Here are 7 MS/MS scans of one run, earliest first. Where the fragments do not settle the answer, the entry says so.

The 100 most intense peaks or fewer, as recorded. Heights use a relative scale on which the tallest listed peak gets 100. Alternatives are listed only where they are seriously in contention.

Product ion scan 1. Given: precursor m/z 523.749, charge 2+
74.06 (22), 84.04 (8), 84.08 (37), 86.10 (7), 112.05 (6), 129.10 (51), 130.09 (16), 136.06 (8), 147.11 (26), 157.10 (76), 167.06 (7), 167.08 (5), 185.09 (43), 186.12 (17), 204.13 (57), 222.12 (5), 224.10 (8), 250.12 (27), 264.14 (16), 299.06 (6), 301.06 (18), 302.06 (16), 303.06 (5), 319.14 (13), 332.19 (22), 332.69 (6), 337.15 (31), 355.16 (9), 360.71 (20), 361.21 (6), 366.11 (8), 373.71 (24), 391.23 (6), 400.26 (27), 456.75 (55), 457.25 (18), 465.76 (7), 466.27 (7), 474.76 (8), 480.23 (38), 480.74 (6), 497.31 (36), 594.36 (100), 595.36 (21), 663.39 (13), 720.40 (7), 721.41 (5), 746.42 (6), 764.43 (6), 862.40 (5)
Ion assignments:
594.36 y6
157.10 a2
204.13 y2
129.10 y1-H2O
185.09 b2
480.23 y9(2+)
84.08 Imm-K-NH3
497.31 y5
400.26 y4
147.11 y1
332.19 y7-H3PO4(2+)
74.06 Imm-T
595.36 y6 iso1
186.12 y2-H2O
130.09 y1-NH3
663.39 y7-H3PO4
355.16 b4-H3PO4
366.11 int. PTS[+79.9663]
474.76 prec-H3PO4(2+)
764.43 y8-H3PO4
391.23 int. PPPV
480.74 y9(2+) iso1
332.69 y7-H3PO4(2+) iso1
167.08 b2-H2O
862.40 y8
Peptide: SPTS[+79.9663]PPPVGK
Probability: 0.98
Next best: none close
Chemical formula: C43H72N11O17P
Calculated monoisotopic mass: 1045.4845 Da
Matched intensity: 66%
Species: Caenorhabditis elegans

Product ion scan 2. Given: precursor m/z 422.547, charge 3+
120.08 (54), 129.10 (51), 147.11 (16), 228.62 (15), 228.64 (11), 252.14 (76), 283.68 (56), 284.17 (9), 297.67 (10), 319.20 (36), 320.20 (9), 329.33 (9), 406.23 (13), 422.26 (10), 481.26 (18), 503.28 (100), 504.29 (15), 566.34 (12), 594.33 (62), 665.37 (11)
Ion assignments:
503.28 y5
252.14 y5(2+)
594.33 b6-H3PO4
129.10 y1-H2O
319.20 y3
481.26 b5-H3PO4
147.11 y1
504.29 y5 iso1
406.23 y4
665.37 b7-H3PO4
297.67 b6-H3PO4(2+)
320.20 y3 iso1
Peptide: SRAPS[+79.9663]LAPSTAK
Probability: 0.60
Next best: S[+79.9663]RAPSLAPSTAK (0.35)
The peaks do not settle the modification site.
Species: Caenorhabditis elegans

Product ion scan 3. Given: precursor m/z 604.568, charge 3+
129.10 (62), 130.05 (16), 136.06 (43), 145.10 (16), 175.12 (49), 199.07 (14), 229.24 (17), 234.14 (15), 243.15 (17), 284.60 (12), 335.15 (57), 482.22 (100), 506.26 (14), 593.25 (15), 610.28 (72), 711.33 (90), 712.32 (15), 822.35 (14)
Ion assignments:
482.22 y3
711.33 y5
610.28 y4
335.15 y2
175.12 y1
243.15 b2
593.25 y4-NH3
822.35 y6-H2O
Peptide: KNS[+79.9663]ESSDGSETQFC[+57.0215]R
Probability: 0.30
Next best: KNSESS[+79.9663]DGSETQFC[+57.0215]R (0.20); KNSES[+79.9663]SDGSETQFC[+57.0215]R (0.20); KNSESSDGS[+79.9663]ETQFC[+57.0215]R (0.20)
The peaks do not settle the modification site.
Species: Caenorhabditis elegans

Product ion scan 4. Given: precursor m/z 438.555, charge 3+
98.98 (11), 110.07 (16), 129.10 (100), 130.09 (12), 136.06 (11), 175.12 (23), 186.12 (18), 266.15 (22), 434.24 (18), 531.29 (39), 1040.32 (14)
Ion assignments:
531.29 y5
175.12 y1
266.15 y5(2+)
434.24 y4
Peptide: KTSVS[+79.9663]SLPTSAR
Probability: 0.30
Next best: KTS[+79.9663]VSSLPTSAR (0.30); KTSVSS[+79.9663]LPTSAR (0.20); KT[+79.9663]SVSSLPTSAR (0.10)
The peaks do not settle the modification site.
Species: Caenorhabditis elegans

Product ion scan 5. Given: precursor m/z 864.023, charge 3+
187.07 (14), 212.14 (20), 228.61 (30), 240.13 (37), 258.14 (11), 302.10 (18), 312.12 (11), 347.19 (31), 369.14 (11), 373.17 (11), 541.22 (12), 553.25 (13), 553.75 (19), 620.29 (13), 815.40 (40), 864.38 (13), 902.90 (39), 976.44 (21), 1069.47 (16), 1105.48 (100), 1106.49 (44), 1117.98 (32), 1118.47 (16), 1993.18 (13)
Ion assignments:
1105.48 y10
1106.49 y10 iso1
902.90 y17-H3PO4(2+)
240.13 b3-H2O
1117.98 y21-H3PO4(2+)
347.19 y3
302.10 int. DGE
1118.47 y21-H3PO4(2+) iso1
187.07 int. GE
620.29 y6
553.25 y10(2+)
258.14 b3
373.17 b4
Peptide: ASVDGEESQS[+79.9663]TDAKPQEMSADAEK
Probability: 0.30
Next best: ASVDGEES[+79.9663]QSTDAKPQEMSADAEK (0.30); ASVDGEESQST[+79.9663]DAKPQEMSADAEK (0.15); AS[+79.9663]VDGEESQSTDAKPQEMSADAEK (0.10)
The peaks do not settle the modification site.
Species: Caenorhabditis elegans

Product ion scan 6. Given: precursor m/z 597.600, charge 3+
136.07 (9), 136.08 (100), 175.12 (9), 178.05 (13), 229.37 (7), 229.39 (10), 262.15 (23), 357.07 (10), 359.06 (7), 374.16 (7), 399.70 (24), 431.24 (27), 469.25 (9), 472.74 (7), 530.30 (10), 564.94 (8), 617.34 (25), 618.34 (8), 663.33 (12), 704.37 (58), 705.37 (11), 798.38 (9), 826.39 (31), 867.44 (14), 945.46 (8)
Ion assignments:
136.08 Imm-Y
704.37 y6
826.39 b8-H3PO4
431.24 y3
617.34 y5
867.44 y7
663.33 b7-H3PO4
705.37 y6 iso1
530.30 y4
175.12 y1
618.34 y5 iso1
564.94 prec-H3PO4(3+)
Peptide: DRPPS[+79.9663]AGYYSSVQQR
Probability: 0.99
Next best: none close
Chemical formula: C73H112N23O28P
Calculated monoisotopic mass: 1789.7785 Da
Matched intensity: 69%
Species: Caenorhabditis elegans

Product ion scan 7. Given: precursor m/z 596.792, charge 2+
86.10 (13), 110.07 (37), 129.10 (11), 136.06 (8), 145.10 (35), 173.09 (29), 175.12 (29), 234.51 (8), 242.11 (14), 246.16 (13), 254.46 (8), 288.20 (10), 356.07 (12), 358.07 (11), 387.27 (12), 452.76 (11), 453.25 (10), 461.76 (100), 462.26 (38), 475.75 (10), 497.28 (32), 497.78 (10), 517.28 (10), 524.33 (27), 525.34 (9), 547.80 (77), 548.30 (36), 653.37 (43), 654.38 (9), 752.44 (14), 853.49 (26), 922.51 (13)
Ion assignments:
461.76 y8-H3PO4(2+)
547.80 prec-H3PO4(2+)
653.37 y5
462.26 y8-H3PO4(2+) iso1
110.07 Imm-H
548.30 prec-H3PO4(2+) iso1
145.10 a2
497.28 y9-H3PO4(2+)
173.09 b2
175.12 y1
524.33 y4
853.49 y7
242.11 b3-H3PO4
752.44 y6
86.10 Imm-L/I
922.51 y8-H3PO4
387.27 y3
497.78 y9-H3PO4(2+) iso1
288.20 y2
654.38 y5 iso1
Peptide: TAS[+79.9663]TVEHVIR
Probability: 0.99
Next best: none close
Chemical formula: C47H82N15O19P
Calculated monoisotopic mass: 1191.5649 Da
Matched intensity: 83%
Species: Caenorhabditis elegans

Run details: The sample was sourced from Caenorhabditis elegans. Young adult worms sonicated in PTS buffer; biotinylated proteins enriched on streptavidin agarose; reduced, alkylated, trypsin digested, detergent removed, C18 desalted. Experimental condition: material: whole animals, neuronal proteins labelled by TurboID; genotype: pkc-1(nj3) loss of function; pan-neuronal TurboID; time: young adult; extract: streptavidin-enriched proteins, phosphopeptides. The digest was prepared with trypsin. The instrument in this experiment was Q Exactive HF; ions were fragmented by HCD.